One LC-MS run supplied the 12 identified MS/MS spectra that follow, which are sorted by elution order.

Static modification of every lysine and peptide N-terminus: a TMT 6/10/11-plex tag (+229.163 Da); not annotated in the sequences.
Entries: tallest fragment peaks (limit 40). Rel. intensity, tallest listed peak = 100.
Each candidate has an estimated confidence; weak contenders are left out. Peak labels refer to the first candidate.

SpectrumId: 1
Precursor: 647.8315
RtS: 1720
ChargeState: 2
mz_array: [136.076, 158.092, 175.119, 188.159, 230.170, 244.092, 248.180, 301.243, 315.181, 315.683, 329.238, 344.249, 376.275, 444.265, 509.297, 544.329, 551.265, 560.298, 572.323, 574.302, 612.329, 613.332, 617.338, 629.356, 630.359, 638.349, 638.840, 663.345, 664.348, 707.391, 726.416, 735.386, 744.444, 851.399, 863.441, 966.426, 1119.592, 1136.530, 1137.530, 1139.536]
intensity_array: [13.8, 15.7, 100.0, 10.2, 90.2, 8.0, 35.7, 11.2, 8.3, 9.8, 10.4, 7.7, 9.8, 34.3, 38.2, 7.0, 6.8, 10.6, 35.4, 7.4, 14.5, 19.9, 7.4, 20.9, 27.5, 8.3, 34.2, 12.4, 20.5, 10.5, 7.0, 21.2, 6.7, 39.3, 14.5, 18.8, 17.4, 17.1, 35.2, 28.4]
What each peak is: 136.076 immonium Y | 158.092 y1-NH3 | 175.119 y1 | 230.170 whole tag | 244.092 internal-DQ | 301.243 a1 | 329.238 b1 | 444.265 b2 | 544.329 a3 | 572.323 b3 | 707.391 a4 | 735.386 b4 | 851.399 y6 | 863.441 b5 | 966.426 y7
Putative peptide: VDQYQQER
Confidence: 0.99
Competing matches: none

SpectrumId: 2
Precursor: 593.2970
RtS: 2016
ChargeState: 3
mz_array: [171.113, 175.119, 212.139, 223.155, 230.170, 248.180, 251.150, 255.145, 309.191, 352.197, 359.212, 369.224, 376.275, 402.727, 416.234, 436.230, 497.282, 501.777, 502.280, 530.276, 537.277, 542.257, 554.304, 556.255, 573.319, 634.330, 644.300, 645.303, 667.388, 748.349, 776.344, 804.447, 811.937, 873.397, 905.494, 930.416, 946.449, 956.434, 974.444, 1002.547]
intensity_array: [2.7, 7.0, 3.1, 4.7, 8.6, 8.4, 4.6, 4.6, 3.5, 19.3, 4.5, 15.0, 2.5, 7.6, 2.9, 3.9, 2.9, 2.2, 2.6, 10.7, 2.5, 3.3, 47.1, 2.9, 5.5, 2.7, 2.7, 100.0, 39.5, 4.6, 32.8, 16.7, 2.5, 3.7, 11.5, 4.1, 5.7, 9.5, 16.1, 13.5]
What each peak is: 171.113 internal-LG | 175.119 y1 | 223.155 internal-HL-CO | 230.170 whole tag | 251.150 internal-HL | 255.145 y2-NH3 | 352.197 y3-NH3 | 359.212 b1 | 369.224 y3 | 402.727 y7 2+ | 416.234 b2 | 436.230 internal-HLGQ | 497.282 y4 | 501.777 y9 2+ | 502.280 a3 | 530.276 b3 | 537.277 y5-NH3 | 554.304 y5 | 556.255 b8 2+ | 634.330 internal-PTHLGQ | 645.303 b4 | 667.388 y6 | 748.349 a5 | 776.344 b5 | 804.447 y7 | 873.397 b6 | 905.494 y8 | 946.449 a7 | 956.434 b7-H2O | 974.444 b7 | 1002.547 y9
Putative peptide: EGNDMPTHLGQPPR
Confidence: 0.99
Competing matches: none

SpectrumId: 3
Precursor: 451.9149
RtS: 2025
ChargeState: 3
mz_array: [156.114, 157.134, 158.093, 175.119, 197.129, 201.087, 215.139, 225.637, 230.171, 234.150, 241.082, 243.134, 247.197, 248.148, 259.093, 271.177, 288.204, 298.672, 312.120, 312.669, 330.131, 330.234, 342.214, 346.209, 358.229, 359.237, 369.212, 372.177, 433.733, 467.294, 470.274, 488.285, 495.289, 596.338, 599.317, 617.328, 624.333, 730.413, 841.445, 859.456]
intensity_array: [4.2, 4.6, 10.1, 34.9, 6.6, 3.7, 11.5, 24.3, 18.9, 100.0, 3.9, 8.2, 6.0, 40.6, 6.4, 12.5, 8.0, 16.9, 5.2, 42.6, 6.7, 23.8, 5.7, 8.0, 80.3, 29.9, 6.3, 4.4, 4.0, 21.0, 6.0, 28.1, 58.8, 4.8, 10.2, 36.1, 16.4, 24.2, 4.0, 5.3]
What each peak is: 158.093 y1-NH3 | 175.119 y1 | 201.087 internal-EA | 215.139 internal-EL-CO | 230.171 whole tag | 241.082 internal-EE-H2O | 243.134 internal-EL | 248.148 b2 2+ | 259.093 internal-EE | 271.177 y2-NH3 | 288.204 y2 | 312.120 internal-EEA-H2O | 312.669 b3 2+ | 330.131 internal-EEA | 330.234 a1 | 342.214 y3-NH3 | 358.229 b1 | 359.237 y3 | 369.212 b4 2+ | 372.177 internal-ELE | 433.733 b5 2+ | 467.294 a2 | 470.274 y4-H2O | 488.285 y4 | 495.289 b2 | 596.338 a3 | 599.317 y5-H2O | 617.328 y5 | 624.333 b3 | 730.413 y6 | 841.445 y7-H2O | 859.456 y7
Putative peptide: QHELEEALR
Confidence: 0.99
Competing matches: none

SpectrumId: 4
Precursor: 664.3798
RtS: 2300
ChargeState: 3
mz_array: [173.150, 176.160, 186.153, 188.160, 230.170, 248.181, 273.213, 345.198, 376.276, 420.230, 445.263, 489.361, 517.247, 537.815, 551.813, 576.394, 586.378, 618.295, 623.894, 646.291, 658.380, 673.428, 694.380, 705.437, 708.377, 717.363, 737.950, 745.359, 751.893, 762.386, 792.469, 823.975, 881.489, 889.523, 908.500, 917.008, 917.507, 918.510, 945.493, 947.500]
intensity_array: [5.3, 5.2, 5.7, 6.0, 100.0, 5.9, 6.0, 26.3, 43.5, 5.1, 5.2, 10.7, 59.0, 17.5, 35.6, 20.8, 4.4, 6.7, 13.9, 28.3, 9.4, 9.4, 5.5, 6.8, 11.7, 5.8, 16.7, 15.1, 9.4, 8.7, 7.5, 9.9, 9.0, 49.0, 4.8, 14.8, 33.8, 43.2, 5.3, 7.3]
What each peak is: 230.170 whole tag | 345.198 b1 | 376.276 y1 | 445.263 y6 2+ | 489.361 y2 | 517.247 b3 | 551.813 b6 2+ | 576.394 y3 | 586.378 internal-EVK | 618.295 a4 | 623.894 y7 2+ | 646.291 b4 | 658.380 prec-H2O 3+ | 673.428 y8 2+ | 705.437 y4 | 708.377 b9 2+ | 717.363 a5 | 737.950 y9 2+ | 745.359 b5 | 751.893 b10 2+ | 792.469 y5 | 823.975 y11 2+ | 889.523 y6
Putative peptide: DGDEVKPSESIK
Confidence: 0.99
Competing matches: none

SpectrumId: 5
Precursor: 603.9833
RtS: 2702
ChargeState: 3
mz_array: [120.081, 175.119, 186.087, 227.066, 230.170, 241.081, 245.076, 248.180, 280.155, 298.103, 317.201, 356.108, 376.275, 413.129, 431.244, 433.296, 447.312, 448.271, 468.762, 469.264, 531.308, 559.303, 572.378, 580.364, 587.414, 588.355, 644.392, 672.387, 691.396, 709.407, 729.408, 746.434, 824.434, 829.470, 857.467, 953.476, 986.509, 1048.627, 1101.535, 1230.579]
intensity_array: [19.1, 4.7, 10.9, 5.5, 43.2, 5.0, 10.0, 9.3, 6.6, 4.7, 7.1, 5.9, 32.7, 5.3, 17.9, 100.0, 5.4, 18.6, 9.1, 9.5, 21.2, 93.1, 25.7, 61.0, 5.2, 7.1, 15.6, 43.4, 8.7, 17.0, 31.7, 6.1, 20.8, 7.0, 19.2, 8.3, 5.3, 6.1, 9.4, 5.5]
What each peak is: 120.081 immonium F | 186.087 internal-GQ | 227.066 internal-ED-H2O | 230.170 whole tag | 245.076 internal-ED | 317.201 b1 | 376.275 y1 | 431.244 b2 | 433.296 y2 | 531.308 a3 | 559.303 b3 | 580.364 y3 | 644.392 a4 | 672.387 b4 | 691.396 y4-H2O | 709.407 y4 | 729.408 b5 | 824.434 y5 | 829.470 a6 | 857.467 b6 | 953.476 y6 | 986.509 b7 | 1101.535 b8 | 1230.579 b9
Putative peptide: SNQLGQEDEFGK
Confidence: 0.99
Competing matches: none

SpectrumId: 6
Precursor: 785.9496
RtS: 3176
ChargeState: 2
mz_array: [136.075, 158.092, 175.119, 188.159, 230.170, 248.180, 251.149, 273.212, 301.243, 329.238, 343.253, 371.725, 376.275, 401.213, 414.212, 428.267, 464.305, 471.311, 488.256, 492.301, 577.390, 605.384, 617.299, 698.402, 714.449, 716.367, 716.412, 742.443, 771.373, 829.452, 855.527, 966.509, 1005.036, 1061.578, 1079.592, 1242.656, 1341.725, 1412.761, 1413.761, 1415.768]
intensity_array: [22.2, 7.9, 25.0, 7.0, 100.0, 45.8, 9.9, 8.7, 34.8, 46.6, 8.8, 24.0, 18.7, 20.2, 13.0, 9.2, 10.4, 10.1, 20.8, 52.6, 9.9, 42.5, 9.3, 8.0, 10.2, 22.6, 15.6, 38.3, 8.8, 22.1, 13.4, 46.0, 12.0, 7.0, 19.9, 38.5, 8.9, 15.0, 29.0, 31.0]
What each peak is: 136.075 immonium Y | 158.092 y1-NH3 | 175.119 y1 | 230.170 whole tag | 251.149 internal-IH | 301.243 a1 | 329.238 b1 | 414.212 internal-YIH | 428.267 b5 2+ | 464.305 a2 | 488.256 y4 | 492.301 b2 | 577.390 a3 | 605.384 b3 | 617.299 y5 | 714.449 a4 | 716.367 y6 | 742.443 b4 | 829.452 y7 | 855.527 b5 | 966.509 y8 | 1061.578 y9-H2O | 1079.592 y9 | 1242.656 y10
Putative peptide: VYIHIVEQQGR
Confidence: 0.99
Competing matches: none

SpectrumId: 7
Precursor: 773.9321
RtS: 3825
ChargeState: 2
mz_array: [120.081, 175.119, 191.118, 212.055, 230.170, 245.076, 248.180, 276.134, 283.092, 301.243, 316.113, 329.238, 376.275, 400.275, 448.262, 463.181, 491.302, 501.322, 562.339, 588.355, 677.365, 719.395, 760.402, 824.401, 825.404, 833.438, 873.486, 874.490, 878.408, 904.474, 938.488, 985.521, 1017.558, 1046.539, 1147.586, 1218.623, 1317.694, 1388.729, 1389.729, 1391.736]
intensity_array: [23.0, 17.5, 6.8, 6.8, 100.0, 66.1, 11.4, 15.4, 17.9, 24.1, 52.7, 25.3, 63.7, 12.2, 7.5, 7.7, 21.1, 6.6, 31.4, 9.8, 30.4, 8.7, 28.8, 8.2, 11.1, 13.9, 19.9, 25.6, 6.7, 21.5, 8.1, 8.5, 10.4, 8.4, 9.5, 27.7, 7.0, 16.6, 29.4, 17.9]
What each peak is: 175.119 y1 | 230.170 whole tag | 301.243 a1 | 329.238 b1 | 400.275 b2 | 501.322 b3 | 588.355 b4 | 719.395 b5 | 833.438 b6 | 904.474 b7 | 1017.558 b8 | 1046.539 y9 | 1147.586 y10 | 1218.623 y11
Putative peptide: VATSMNALQLNR
Confidence: 0.99
Competing matches: none

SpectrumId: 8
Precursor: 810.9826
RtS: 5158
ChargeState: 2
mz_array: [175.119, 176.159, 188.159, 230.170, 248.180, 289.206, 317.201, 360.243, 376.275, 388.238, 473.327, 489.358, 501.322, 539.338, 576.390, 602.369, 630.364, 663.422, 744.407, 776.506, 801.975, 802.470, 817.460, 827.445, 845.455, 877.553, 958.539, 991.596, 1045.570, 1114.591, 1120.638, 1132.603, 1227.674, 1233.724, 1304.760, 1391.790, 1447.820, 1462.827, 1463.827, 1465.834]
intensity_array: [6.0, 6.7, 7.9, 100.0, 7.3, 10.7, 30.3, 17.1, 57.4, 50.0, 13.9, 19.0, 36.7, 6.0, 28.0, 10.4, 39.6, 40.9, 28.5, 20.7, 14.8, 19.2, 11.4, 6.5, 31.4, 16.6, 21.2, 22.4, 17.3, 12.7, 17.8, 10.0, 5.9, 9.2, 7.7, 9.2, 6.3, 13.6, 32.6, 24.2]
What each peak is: 230.170 whole tag | 289.206 a1 | 317.201 b1 | 360.243 a2 | 376.275 y1 | 388.238 b2 | 473.327 a3 | 489.358 y2 | 501.322 b3 | 576.390 y3 | 602.369 a4 | 630.364 b4 | 663.422 y4 | 744.407 b5 | 776.506 y5 | 801.975 prec-H2O 2+ | 802.470 prec-NH3 2+ | 817.460 a6 | 827.445 b6-H2O | 845.455 b6 | 877.553 y6 | 958.539 b7 | 991.596 y7 | 1045.570 b8 | 1114.591 b9-H2O | 1120.638 y8 | 1132.603 b9 | 1227.674 b10-H2O | 1233.724 y9 | 1304.760 y10
Putative peptide: SALENTLSSLK
Confidence: 0.99
Competing matches: none

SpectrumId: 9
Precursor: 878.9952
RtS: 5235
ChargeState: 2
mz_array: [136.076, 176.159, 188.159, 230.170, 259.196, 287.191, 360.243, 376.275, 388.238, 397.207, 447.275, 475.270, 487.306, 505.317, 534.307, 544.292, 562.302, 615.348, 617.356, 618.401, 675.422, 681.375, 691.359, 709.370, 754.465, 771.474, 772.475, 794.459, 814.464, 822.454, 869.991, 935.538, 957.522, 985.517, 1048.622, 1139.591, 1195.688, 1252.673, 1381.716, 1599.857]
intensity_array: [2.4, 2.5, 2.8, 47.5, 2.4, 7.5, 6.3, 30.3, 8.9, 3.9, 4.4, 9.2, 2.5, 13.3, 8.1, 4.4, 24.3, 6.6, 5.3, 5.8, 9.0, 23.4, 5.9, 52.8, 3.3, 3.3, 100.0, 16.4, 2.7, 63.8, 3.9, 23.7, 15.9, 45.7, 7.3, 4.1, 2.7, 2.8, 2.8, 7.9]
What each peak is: 136.076 immonium Y | 230.170 whole tag | 259.196 a1 | 287.191 b1 | 360.243 a2 | 376.275 y1 | 388.238 b2 | 397.207 internal-PGLE | 447.275 a3 | 475.270 b3 | 487.306 y2-H2O | 505.317 y2 | 534.307 a4 | 544.292 b4-H2O | 562.302 b4 | 618.401 y3 | 675.422 y4 | 681.375 a5 | 691.359 b5-H2O | 709.370 b5 | 754.465 y5-H2O | 772.475 y5 | 794.459 a6 | 822.454 b6 | 869.991 prec-H2O 2+ | 935.538 y6 | 957.522 a7 | 985.517 b7 | 1048.622 y7 | 1139.591 b9 | 1195.688 y8 | 1252.673 b10 | 1381.716 b11
Putative peptide: GTSSFLYPGLEK
Confidence: 0.99
Competing matches: none

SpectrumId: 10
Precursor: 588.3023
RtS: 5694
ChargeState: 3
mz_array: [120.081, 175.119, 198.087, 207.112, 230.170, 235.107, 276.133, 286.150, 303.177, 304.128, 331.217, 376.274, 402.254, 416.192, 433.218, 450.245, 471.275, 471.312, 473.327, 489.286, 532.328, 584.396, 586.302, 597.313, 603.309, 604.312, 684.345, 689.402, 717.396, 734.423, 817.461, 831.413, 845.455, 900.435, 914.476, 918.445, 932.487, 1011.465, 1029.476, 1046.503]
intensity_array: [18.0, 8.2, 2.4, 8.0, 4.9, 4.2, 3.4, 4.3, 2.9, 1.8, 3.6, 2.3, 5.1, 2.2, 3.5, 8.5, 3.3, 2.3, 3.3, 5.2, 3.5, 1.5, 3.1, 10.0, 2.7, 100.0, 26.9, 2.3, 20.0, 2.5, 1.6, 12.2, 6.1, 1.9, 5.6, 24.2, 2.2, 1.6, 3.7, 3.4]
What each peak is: 120.081 immonium F | 175.119 y1 | 207.112 internal-SF-CO | 230.170 whole tag | 235.107 internal-SF | 276.133 internal-FQ | 286.150 y2-NH3 | 303.177 y2 | 331.217 b1 | 402.254 b2 | 433.218 y3-NH3 | 450.245 y3 | 471.275 b3-H2O | 489.286 b3 | 586.302 b4-H2O | 597.313 y4 | 604.312 b4 | 684.345 y5 | 689.402 a5 | 717.396 b5 | 817.461 a6 | 831.413 y6 | 845.455 b6 | 900.435 y7-H2O | 914.476 b7-H2O | 918.445 y7 | 932.487 b7 | 1029.476 y8-NH3 | 1046.503 y8
Putative peptide: TASDLQSFSFFQR
Confidence: 0.99
Competing matches: none

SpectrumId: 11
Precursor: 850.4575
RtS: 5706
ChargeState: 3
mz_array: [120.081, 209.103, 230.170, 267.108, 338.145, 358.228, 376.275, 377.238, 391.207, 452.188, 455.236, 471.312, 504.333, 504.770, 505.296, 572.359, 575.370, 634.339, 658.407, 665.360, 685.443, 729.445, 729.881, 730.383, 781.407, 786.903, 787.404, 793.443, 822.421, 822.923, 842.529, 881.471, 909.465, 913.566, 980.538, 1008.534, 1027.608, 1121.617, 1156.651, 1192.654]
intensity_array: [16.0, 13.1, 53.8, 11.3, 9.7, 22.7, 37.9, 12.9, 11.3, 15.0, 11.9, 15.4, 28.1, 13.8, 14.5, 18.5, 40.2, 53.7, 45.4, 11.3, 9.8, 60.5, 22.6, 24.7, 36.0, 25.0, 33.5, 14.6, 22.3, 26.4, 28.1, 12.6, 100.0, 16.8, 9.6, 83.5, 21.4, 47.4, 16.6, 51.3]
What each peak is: 120.081 immonium F | 209.103 internal-AH | 230.170 whole tag | 267.108 internal-HE | 338.145 internal-AHE | 376.275 y1 | 377.238 b1 | 452.188 internal-AHEN | 504.333 y2 | 505.296 b2 | 575.370 y3 | 634.339 b3 | 658.407 y4-CH4SO | 665.360 b9 2+ | 729.445 y5-CH4SO | 729.881 b10 2+ | 730.383 b10 2+ 13C | 781.407 b4 | 786.903 b11 2+ | 787.404 b11 2+ 13C | 793.443 y5 | 822.421 b12 2+ | 822.923 b12 2+ 13C | 842.529 y6-CH4SO | 881.471 a5 | 909.465 b5 | 913.566 y7-CH4SO | 980.538 a6 | 1008.534 b6 | 1027.608 y8-CH4SO | 1121.617 b7 | 1156.651 y9-CH4SO | 1192.654 b8
Putative peptide: FQEFQVIAHENALAM[+15.9949]AQK
Confidence: 0.99
Competing matches: none

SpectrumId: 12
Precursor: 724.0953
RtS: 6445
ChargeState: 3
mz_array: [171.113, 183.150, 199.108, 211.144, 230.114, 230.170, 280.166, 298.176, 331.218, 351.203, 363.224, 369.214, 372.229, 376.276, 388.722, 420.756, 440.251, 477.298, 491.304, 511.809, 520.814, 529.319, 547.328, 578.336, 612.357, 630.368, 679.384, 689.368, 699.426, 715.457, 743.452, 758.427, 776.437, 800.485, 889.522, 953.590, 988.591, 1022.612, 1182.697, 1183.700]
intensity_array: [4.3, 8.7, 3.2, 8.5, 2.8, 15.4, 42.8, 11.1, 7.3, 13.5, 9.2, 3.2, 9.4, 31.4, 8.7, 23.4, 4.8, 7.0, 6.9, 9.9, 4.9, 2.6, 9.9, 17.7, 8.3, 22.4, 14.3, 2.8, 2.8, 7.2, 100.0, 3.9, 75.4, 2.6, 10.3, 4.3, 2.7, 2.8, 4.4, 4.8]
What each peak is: 171.113 internal-AV | 183.150 internal-LP-CO | 199.108 internal-PT | 211.144 internal-LP | 230.114 internal-SAA | 230.170 whole tag | 280.166 internal-PLS-H2O | 298.176 internal-PLS | 331.218 b1 | 369.214 internal-PLSA | 376.276 y1 | 388.722 y5 2+ | 440.251 internal-PLSAA | 491.304 y2 | 529.319 b3 | 578.336 y3 | 612.357 b4-H2O | 630.368 b4 | 679.384 y4 | 715.457 a5 | 743.452 b5 | 758.427 y5-H2O | 776.437 y5 | 889.522 y6 | 953.590 b7 | 988.591 y7 | 1022.612 b8-H2O | 1182.697 b10 | 1183.700 b10 13C
Putative peptide: TPTTLPLSAAVLPTSDK
Confidence: 0.99
Competing matches: none

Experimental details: Organism of origin: Drosophila melanogaster. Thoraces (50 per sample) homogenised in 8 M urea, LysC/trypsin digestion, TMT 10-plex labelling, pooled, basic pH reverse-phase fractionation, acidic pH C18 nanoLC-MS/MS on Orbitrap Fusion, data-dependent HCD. Sample details: run type: fraction series; strain: w1118; material: thorax (skeletal muscle), male; mixed conditions: age 1 week and 8 weeks; fraction: 2. Enzymatic digestion was performed using trypsin. Fragmentation by HCD; spectra measured on Orbitrap Fusion.